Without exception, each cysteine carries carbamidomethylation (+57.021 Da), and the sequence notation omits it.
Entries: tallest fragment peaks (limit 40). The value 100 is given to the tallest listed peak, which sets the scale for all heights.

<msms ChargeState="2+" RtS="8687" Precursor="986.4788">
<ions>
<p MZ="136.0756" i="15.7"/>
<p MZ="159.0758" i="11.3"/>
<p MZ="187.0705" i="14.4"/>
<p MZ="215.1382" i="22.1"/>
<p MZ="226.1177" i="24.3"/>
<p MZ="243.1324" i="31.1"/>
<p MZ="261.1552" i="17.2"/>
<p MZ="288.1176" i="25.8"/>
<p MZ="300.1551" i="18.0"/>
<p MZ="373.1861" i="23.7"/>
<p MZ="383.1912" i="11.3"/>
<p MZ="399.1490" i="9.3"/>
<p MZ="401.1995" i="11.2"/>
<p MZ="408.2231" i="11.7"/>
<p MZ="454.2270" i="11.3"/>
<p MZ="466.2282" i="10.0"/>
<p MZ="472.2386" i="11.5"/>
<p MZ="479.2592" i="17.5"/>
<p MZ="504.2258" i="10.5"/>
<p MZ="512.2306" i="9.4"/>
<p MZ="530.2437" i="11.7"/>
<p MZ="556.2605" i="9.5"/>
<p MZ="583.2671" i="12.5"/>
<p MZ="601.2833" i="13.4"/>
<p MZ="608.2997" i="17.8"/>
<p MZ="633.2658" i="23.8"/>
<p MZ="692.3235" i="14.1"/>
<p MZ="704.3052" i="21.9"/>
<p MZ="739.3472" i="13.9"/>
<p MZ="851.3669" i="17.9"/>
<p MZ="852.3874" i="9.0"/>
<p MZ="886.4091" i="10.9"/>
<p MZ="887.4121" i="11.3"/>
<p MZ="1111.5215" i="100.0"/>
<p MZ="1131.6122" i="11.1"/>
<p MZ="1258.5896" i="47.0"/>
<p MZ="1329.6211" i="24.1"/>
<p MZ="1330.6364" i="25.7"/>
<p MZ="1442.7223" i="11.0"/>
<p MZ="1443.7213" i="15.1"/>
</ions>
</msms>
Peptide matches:
#1 LETGELAFPQFMEAFNK - 0.98
Modified residues: none
Formula: C91H134N20O27S
Calculated mass: 1970.9448 Da
Share of listed intensity explained: 78%
Bond coverage: 12 of 16
Precursor neutral mass: 1970.943 Da
Ions assigned:
- internal TG, 159.08
- internal GE, 187.07
- a2+, 215.14
- internal PQ, 226.12
- b2+, 243.13
- y2+, 261.16
- internal ETG, 288.12
- internal GEL, 300.16
- internal FPQ, 373.19
- b4-H2O+, 383.19
- b4+, 401.20
- y3+, 408.22
- y4+, 479.26
- internal PQFM, 504.23
- b5-H2O+, 512.23
- b5+, 530.24
- y9++, 556.26
- y5+, 608.30
- internal PQFME, 633.27
- internal PQFMEA, 704.31
- y6+, 739.35
- y7+, 886.41
- y7+ isotope, 887.41
- y9+, 1111.52
- y10+, 1258.59
- y11+, 1329.62
- y12+, 1442.72
- y12+ isotope, 1443.72

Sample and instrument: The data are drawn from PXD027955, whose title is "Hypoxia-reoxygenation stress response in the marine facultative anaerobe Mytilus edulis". Organism(s): Mytilus edulis. Experimental condition: material: digestive gland mitochondria; extract: phosphoprotein enrichment; treatment: hypoxia-reoxygenation (10 min anoxia, 15 min reoxygenation). The peptides come from proteins digested with trypsin. The data come from Q Exactive.